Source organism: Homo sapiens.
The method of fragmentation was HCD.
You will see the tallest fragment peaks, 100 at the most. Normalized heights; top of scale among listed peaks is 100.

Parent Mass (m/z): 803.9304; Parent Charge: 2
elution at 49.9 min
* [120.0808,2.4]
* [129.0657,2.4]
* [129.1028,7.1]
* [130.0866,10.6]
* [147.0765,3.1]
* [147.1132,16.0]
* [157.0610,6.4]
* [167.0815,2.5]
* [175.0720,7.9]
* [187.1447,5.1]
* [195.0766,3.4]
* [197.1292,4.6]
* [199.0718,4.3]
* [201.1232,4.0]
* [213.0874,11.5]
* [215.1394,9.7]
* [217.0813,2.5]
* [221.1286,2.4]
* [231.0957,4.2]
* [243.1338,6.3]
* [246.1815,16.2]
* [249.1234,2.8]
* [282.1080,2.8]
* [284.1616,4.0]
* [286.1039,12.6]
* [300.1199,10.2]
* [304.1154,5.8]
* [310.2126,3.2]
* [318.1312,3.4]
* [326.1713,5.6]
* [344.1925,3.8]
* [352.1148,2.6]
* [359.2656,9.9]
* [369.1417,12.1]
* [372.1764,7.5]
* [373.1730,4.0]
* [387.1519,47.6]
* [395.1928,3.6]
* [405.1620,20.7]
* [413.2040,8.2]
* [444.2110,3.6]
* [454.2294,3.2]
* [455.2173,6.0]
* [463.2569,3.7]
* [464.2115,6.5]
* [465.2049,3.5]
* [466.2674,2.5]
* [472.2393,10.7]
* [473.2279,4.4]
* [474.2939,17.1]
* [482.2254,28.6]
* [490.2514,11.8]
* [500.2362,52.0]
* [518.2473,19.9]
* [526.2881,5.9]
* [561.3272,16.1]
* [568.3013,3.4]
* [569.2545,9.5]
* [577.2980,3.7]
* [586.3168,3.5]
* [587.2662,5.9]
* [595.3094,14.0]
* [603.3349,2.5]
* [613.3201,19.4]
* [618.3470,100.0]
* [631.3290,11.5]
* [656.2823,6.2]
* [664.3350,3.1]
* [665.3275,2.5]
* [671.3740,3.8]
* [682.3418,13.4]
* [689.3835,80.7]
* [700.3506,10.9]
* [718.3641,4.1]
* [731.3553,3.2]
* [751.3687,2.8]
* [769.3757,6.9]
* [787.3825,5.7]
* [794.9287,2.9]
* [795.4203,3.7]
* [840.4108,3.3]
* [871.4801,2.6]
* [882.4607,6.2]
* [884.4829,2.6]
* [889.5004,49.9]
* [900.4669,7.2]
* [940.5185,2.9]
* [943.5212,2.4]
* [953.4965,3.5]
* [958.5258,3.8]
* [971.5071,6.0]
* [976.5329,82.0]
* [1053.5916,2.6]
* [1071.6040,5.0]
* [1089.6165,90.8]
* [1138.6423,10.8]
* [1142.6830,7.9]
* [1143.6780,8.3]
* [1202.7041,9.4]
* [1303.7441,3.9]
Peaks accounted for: 618.3470 -> y6 | 1089.6165 -> y11 | 976.5329 -> y10 | 689.3835 -> y7 | 500.2362 -> b5-H2O | 889.5004 -> y9 | 387.1519 -> b4-H2O | 405.1620 -> b4 | 518.2473 -> b5 | 613.3201 -> b6-H2O | 474.2939 -> y4 | 246.1815 -> y2 | 561.3272 -> y5 | 147.1132 -> y1 | 286.1039 -> b3-H2O | 490.2514 -> a5 | 631.3290 -> b6 | 213.0874 -> internal-ET-H2O | 700.3506 -> b7-H2O | 130.0866 -> y1-NH3 | 300.1199 -> internal-SET-H2O | 359.2656 -> y3 | 215.1394 -> internal-TI | 1202.7041 -> y12 | 175.0720 -> b2 | 900.4669 -> b9-H2O | 129.1028 -> y1-H2O | 157.0610 -> b2-H2O | 971.5071 -> b10-H2O | 304.1154 -> b3 | 787.3825 -> b8-H2O | 187.1447 -> internal-TI-CO | 1071.6040 -> y11-H2O | 197.1292 -> internal-TI-H2O | 199.0718 -> internal-SE-H2O | 231.0957 -> internal-ET | 718.3641 -> b7 | 201.1232 -> internal-LS | 373.1730 -> internal-GSDI | 1303.7441 -> y13 | 958.5258 -> y10-H2O | 671.3740 -> y7-H2O | 795.4203 -> precursor-NH3++ | 318.1312 -> internal-SET | 147.0765 -> a2 | 794.9287 -> precursor-H2O++ | 217.0813 -> internal-SE | 603.3349 -> a6 | 129.0657 -> internal-AG
Top hit: SSETILSSLAGSDIVK
Confidence in the match: high
Modifications: none | Monoisotopic mass: 1605.8461 Da | Source protein: Cerebellar degeneration-related protein 2 (CDR2, Q01850) | Location: 310-325 | Protein's organism: Homo sapiens | Neutral mass: 1605.846 Da